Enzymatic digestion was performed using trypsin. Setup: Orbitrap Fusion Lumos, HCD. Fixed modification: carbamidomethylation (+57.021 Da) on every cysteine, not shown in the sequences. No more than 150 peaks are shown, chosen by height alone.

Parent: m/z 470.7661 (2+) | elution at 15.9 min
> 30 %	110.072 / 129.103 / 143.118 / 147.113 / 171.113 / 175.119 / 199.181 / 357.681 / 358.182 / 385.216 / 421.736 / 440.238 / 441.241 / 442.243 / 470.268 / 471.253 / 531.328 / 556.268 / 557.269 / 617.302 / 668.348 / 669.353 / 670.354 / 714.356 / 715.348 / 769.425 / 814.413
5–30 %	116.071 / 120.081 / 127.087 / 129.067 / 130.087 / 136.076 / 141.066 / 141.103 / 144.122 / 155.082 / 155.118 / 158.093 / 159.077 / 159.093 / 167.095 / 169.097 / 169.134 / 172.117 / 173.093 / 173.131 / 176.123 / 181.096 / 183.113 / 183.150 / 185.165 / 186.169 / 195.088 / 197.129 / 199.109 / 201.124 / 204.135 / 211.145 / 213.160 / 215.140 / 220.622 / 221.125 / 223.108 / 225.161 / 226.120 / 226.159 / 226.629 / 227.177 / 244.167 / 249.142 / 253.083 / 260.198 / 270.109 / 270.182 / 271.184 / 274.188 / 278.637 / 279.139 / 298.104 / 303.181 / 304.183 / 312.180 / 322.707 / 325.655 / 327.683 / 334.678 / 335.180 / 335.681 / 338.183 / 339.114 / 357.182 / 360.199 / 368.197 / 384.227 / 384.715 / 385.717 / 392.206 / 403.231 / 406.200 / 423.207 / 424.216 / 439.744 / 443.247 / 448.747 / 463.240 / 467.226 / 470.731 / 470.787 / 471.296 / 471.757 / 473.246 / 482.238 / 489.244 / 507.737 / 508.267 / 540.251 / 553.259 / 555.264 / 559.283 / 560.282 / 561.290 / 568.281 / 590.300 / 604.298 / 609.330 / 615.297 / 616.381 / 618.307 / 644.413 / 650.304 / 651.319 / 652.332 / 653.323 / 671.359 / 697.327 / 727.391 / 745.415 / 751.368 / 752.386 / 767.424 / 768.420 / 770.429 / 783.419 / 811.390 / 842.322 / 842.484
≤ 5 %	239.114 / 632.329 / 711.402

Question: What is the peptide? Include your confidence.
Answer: ILPGAENAR (prob. 99%)

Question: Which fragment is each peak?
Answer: 158.093 (y(1)-NH3) | 175.119 (y(1)) | 176.123 (y(1) isotope) | 199.181 (a(2)) | 227.177 (b(2)) | 357.681 (y(7)++) | 358.182 (y(7)++ isotope) | 360.199 (y(3)) | 489.244 (y(4)) | 560.282 (y(5)) | 561.290 (y(5) isotope) | 617.302 (y(6)) | 618.307 (y(6) isotope) | 697.327 (y(7)-NH3) | 714.356 (y(7))
Probable second peptide in the scan: GLVLDHGAR (2+, m/z 469.27): 171.113 (b(2)) | 270.182 (b(3)) | 303.181 (y(3)) | 440.238 (y(4)) | 555.264 (y(5)) | 668.348 (y(6))